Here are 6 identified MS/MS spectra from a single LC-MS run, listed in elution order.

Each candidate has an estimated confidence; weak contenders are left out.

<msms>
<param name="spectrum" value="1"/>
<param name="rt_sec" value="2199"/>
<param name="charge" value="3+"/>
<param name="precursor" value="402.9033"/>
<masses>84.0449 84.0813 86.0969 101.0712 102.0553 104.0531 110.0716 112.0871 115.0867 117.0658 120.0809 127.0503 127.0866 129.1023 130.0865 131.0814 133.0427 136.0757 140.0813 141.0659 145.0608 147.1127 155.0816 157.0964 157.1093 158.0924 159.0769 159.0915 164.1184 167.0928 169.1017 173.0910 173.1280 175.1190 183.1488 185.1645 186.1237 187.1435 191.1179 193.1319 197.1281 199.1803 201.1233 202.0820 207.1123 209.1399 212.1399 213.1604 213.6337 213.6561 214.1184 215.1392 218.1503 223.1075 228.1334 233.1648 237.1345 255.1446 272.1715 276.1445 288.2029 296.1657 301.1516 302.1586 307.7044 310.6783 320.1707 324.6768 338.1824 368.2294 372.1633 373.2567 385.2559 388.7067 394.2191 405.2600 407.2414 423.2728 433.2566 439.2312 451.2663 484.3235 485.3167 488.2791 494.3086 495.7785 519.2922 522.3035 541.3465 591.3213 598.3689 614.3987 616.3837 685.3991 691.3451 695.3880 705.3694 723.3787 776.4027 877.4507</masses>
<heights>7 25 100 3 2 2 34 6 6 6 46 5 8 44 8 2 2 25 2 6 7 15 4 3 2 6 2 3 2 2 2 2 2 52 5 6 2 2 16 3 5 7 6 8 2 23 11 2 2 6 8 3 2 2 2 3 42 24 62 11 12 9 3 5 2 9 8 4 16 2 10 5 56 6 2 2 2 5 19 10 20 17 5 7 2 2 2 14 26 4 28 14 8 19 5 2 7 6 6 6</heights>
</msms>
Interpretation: HVTIASGGVIPR
Match probability: 0.99
Modified residues: none; Theoretical neutral mass: 1205.6881 Da; Mass error: +0.0 ppm; Backbone bonds with an ion: 10 of 11; Residues whose order the peaks leave open: H1-V2
Fragment annotation:
imm L/I: 86.0969
imm H: 110.0716
imm R-17: 112.0871
int SG-28: 117.0658
int SG-18: 127.0503
int GV-28: 129.1023
int AS-28: 131.0814
int AS-18: 141.0659
int SG: 145.0608
int GV: 157.0964
y1-18: 157.1093
y1-17: 158.0924
int AS: 159.0769
int VT-28: 173.1280
y1: 175.1190
int VI-28: 185.1645
int TI-28: 187.1435
y3^2: 193.1319
int TI-18: 197.1281
int VT: 201.1233
int SGG: 202.0820
a2: 209.1399
int VI: 213.1604
int GGV: 214.1184
int TI: 215.1392
b2: 237.1345
y2-17: 255.1446
y2: 272.1715
b6-18^2: 296.1657
int SGGV: 301.1516
b3-18: 320.1707
b7-18^2: 324.6768
b3: 338.1824
y3-17: 368.2294
y3: 385.2559
a4: 423.2728
b4-18: 433.2566
b4: 451.2663
y4: 484.3235
a5: 494.3086
b5: 522.3035
y5: 541.3465
b6-18: 591.3213
y6: 598.3689
y7: 685.3991
a8: 695.3880
b8-18: 705.3694
b8: 723.3787
Likely also present: AFITC(+57.02)KDVVR, charge 3, m/z 403.55; its peaks: y3 373.2567, y4 488.2791, y6 776.4027, y7 877.4507

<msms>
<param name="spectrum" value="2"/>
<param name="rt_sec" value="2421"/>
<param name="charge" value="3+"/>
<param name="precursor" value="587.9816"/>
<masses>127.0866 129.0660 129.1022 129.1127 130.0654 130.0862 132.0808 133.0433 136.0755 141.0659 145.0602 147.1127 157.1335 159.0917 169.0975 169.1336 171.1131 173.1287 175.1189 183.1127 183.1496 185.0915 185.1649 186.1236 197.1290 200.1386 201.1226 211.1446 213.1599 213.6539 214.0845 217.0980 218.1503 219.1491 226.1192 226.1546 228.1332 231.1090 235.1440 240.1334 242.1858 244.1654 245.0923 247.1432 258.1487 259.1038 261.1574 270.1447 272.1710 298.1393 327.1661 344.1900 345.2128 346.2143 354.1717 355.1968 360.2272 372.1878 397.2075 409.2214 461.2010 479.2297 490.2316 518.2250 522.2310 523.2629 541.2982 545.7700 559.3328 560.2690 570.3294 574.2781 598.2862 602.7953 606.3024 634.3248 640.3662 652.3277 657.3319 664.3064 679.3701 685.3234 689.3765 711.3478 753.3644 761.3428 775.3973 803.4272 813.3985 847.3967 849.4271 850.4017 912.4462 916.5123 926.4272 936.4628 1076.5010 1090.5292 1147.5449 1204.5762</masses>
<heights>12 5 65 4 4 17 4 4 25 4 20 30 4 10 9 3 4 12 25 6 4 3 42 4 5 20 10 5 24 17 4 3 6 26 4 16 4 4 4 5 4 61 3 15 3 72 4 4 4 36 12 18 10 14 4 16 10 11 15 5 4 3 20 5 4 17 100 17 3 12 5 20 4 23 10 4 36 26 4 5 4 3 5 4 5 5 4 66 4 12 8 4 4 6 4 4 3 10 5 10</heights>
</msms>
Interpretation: VIFVVGGPGSGKGTQC(+57.02)AK
Match probability: 0.98
Modified residues: carbamidomethylation on C16; Theoretical neutral mass: 1760.9243 Da; Mass error: -0.8 ppm; Backbone bonds with an ion: 11 of 17; Residues whose order the peaks leave open: V1-I2, P8-G9, G11-K12, G13-C16
Fragment annotation:
y1-18: 129.1022
y1-17: 130.0862
imm C(cam): 133.0433
y1: 147.1127
a2: 185.1649
y2-18: 200.1386
y2-17: 201.1226
b2: 213.1599
y2: 218.1503
int FVV: 346.2143
b3: 360.2272
b12-17^2: 541.2982
y11^2: 545.7700
y12^2: 574.2781
y13^2: 602.7953
y14^2: 652.3277
y6: 664.3064
y16^2: 775.3973
y8: 849.4271
y9: 936.4628
y11: 1090.5292
y12: 1147.5449
y13: 1204.5762
Likely also present: SGNIYVPAEPK, charge 2, m/z 587.81; its peaks: b2 145.0602, y2 244.1654, b3 259.1038, b4 372.1878, b6 634.3248, y6 640.3662, y7 803.4272, y8 916.5123

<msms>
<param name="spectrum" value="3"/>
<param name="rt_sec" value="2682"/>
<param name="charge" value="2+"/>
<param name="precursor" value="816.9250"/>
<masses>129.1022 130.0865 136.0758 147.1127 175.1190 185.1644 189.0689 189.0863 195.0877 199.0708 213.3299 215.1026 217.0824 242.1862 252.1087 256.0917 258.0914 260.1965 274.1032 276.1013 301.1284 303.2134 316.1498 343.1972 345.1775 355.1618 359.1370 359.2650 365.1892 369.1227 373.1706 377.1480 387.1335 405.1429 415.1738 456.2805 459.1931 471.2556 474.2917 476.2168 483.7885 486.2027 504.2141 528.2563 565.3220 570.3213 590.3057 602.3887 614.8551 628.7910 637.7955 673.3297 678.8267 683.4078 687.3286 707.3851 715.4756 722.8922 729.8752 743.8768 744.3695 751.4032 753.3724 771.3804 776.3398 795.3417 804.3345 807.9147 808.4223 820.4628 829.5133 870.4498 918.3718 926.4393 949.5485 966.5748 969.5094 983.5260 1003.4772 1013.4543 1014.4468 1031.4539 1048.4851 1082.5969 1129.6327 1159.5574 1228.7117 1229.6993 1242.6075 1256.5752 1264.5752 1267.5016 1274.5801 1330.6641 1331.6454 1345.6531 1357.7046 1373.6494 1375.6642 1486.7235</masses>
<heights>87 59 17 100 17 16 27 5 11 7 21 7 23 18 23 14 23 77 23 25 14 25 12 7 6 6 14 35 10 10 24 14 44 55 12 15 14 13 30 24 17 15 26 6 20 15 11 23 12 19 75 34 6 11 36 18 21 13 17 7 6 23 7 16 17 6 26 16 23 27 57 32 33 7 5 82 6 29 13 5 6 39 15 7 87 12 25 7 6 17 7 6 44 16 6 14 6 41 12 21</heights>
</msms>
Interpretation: MGSEVYHNLKDVIK
Match probability: 0.99
Modified residues: none; Theoretical neutral mass: 1631.8341 Da; Mass error: +0.8 ppm; Backbone bonds with an ion: 13 of 13; Residues whose order the peaks leave open: none
Fragment annotation:
y1-18: 129.1022
y1-17: 130.0865
imm Y: 136.0758
y1: 147.1127
b2: 189.0689
int SE-28: 189.0863
int SE-18: 199.0708
int DV: 215.1026
int SE: 217.0824
y2-18: 242.1862
int HN: 252.1087
int GSE-18: 256.0917
b3-18: 258.0914
y2: 260.1965
int GSE: 274.1032
b3: 276.1013
int YH: 301.1284
int SEV: 316.1498
int KDV: 343.1972
y3: 359.2650
int GSEV: 373.1706
a4: 377.1480
b4-18: 387.1335
b4: 405.1429
int YHN: 415.1738
y4-18: 456.2805
int NLKD: 471.2556
y4: 474.2917
a5: 476.2168
y8^2: 483.7885
b5-18: 486.2027
b5: 504.2141
int YHNL: 528.2563
y9^2: 565.3220
y5: 602.3887
y10^2: 614.8551
b11-18^2: 628.7910
b11^2: 637.7955
b12^2: 687.3286
y6: 715.4756
y12^2: 722.8922
b13^2: 743.8768
y13^2: 751.4032
a7: 776.3398
b7: 804.3345
precursor-18^2: 807.9147
precursor-18^2 M+1: 808.4223
y7: 829.5133
b8: 918.3718
y8-17: 949.5485
y8: 966.5748
b9-18: 1013.4543
b9: 1031.4539
y9: 1129.6327
b10: 1159.5574
y10: 1228.7117
b11-18: 1256.5752
b11: 1274.5801
a12: 1345.6531
b12: 1373.6494
b13: 1486.7235

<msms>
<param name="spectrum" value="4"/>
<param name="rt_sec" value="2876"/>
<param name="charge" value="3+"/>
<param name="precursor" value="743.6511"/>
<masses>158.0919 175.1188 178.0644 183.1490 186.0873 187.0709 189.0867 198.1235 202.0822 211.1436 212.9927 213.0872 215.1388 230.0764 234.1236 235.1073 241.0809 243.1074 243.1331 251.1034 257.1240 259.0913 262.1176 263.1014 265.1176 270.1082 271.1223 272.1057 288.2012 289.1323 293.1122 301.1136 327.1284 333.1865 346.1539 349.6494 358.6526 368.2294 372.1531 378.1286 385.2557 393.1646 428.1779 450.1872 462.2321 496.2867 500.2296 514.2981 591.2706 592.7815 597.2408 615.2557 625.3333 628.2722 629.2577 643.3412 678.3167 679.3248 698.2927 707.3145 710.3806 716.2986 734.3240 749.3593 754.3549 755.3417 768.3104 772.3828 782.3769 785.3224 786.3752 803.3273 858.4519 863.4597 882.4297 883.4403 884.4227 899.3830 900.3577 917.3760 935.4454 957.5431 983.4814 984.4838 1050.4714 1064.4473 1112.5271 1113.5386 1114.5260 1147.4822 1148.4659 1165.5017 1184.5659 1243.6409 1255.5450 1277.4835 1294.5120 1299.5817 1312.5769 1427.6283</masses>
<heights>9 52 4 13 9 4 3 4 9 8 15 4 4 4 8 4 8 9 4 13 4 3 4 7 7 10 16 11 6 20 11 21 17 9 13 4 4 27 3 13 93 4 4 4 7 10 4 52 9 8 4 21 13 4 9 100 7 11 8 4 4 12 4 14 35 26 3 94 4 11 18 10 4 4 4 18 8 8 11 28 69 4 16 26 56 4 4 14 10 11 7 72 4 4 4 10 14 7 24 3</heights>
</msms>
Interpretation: C(+57.02)KGPGDTSNFDDYEEEPLR
Match probability: 0.99
Modified residues: carbamidomethylation on C1; Theoretical neutral mass: 2227.9328 Da; Mass error: -0.6 ppm; Backbone bonds with an ion: 16 of 18; Residues whose order the peaks leave open: C1-K2, P4-G5
Fragment annotation:
y1-17: 158.0919
y1: 175.1188
int PL-28: 183.1490
int TS: 189.0867
int SN: 202.0822
int PL: 211.1436
int NF-28: 234.1236
int FD-28: 235.1073
int EE-18: 241.0809
int EE: 259.0913
int NF: 262.1176
int FD: 263.1014
int YE-28: 265.1176
int PGD: 270.1082
b2-18: 271.1223
b2-17: 272.1057
y2: 288.2012
b2: 289.1323
int YE: 293.1122
int GPGD: 327.1284
b3: 346.1539
b7-18^2: 349.6494
b7^2: 358.6526
y3-17: 368.2294
int FDD: 378.1286
y3: 385.2557
b8-18^2: 393.1646
b9-18^2: 450.1872
y4-18: 496.2867
b5: 500.2296
y4: 514.2981
b6-18: 597.2408
b6: 615.2557
y5-18: 625.3333
y5: 643.3412
b7-18: 698.2927
b7: 716.2986
y6: 772.3828
b8-18: 785.3224
b8: 803.3273
b9-17: 900.3577
b9: 917.3760
y7: 935.4454
y8: 1050.4714
b10: 1064.4473
y9-18: 1147.4822
y9-17: 1148.4659
y9: 1165.5017
b12-17: 1277.4835
b12: 1294.5120
y10: 1312.5769

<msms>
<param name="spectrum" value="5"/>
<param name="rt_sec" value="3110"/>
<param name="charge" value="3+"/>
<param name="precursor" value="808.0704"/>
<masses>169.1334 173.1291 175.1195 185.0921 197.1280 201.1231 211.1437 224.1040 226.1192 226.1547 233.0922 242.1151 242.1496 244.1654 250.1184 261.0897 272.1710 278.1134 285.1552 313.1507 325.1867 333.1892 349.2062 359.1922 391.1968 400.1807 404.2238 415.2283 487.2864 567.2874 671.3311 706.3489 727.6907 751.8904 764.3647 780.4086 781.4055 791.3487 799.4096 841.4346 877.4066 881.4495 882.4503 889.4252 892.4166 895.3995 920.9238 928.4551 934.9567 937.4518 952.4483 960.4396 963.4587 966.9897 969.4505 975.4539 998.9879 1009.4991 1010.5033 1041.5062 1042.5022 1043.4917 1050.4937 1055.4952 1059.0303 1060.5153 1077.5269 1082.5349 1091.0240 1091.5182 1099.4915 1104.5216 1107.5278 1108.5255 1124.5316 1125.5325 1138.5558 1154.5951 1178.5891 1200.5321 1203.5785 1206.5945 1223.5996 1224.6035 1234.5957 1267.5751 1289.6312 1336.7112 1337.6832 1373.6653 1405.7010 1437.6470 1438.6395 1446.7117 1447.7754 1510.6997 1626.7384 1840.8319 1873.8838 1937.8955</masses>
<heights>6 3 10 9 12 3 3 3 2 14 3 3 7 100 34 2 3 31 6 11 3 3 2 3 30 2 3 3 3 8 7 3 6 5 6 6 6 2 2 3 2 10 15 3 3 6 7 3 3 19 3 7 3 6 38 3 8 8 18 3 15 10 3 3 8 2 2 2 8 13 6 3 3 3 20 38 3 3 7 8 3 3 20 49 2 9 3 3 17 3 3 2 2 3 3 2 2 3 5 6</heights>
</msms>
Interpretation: AAVPSGASTGIYEALEM(+15.99)RDKDPK
Match probability: 0.90
Modified residues: oxidation on M17; Theoretical neutral mass: 2421.1846 Da; Mass error: +2.0 ppm; Backbone bonds with an ion: 8 of 22; Residues whose order the peaks leave open: A1-V3, G6-A7, S8-D19
Fragment annotation:
int PSG-18: 224.1040
y2-18: 226.1547
int PSG: 242.1151
b3: 242.1496
y2: 244.1654
int PSGA: 313.1507
y3: 359.1922
int PSGAS: 400.1807
y4: 487.2864
y20^3: 727.6907
y16^2: 934.9567
y18-64^2: 966.9897
y18^2: 998.9879
y19-64^2: 1010.5033
y19^2: 1042.5022
y20-64^2: 1059.0303
y20^2: 1091.0240
y20^2 M+1: 1091.5182
b22^2: 1138.5558
y12-64: 1446.7117

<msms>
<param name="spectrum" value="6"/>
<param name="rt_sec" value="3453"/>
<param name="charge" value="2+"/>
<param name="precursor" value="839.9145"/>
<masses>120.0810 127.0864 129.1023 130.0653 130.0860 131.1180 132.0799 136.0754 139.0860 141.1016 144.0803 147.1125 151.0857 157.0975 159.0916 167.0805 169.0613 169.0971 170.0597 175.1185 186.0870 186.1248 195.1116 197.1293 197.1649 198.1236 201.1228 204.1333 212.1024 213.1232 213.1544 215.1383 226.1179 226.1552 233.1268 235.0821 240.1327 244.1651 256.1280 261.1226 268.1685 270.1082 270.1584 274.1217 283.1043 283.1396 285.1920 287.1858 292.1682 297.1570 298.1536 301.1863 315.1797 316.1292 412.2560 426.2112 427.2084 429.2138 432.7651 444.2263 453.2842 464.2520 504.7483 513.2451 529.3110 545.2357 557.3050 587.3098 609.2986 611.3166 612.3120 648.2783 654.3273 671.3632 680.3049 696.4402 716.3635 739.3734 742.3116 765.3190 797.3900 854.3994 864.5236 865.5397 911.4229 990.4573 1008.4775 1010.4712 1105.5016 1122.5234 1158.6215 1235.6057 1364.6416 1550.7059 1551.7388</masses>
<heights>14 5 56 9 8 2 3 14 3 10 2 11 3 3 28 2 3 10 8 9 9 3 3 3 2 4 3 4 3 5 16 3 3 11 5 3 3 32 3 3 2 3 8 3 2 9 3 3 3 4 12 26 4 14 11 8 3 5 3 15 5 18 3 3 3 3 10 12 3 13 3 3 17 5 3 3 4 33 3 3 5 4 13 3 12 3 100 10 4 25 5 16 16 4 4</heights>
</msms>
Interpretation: KWELNPGDGAFYGPK
Match probability: 0.99
Modified residues: none; Theoretical neutral mass: 1677.8151 Da; Mass error: -0.4 ppm; Backbone bonds with an ion: 13 of 14; Residues whose order the peaks leave open: G9-A10
Fragment annotation:
imm F: 120.0810
y1-18: 129.1023
y1-17: 130.0860
imm Y: 136.0754
y1: 147.1125
imm W: 159.0916
int NP: 212.1024
y2-18: 226.1552
y2: 244.1651
int PGD: 270.1082
a2: 287.1858
b2-17: 298.1536
y3: 301.1863
b2: 315.1797
int WE: 316.1292
b3-18: 426.2112
int WEL: 429.2138
b3: 444.2263
y4: 464.2520
y10^2: 504.7483
a4: 529.3110
int PGDGAF: 545.2357
b4: 557.3050
y12-18^2: 609.2986
y5: 611.3166
b5-17: 654.3273
b5: 671.3632
y7: 739.3734
y8: 854.3994
y9: 911.4229
y10-18: 990.4573
y10: 1008.4775
y11-17: 1105.5016
y11: 1122.5234
y12: 1235.6057
y13: 1364.6416
y14: 1550.7059

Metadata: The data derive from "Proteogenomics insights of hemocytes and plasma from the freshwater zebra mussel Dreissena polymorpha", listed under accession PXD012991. Source species: Dreissena polymorpha. The proteins underwent trypsin digestion. The data come from Q Exactive.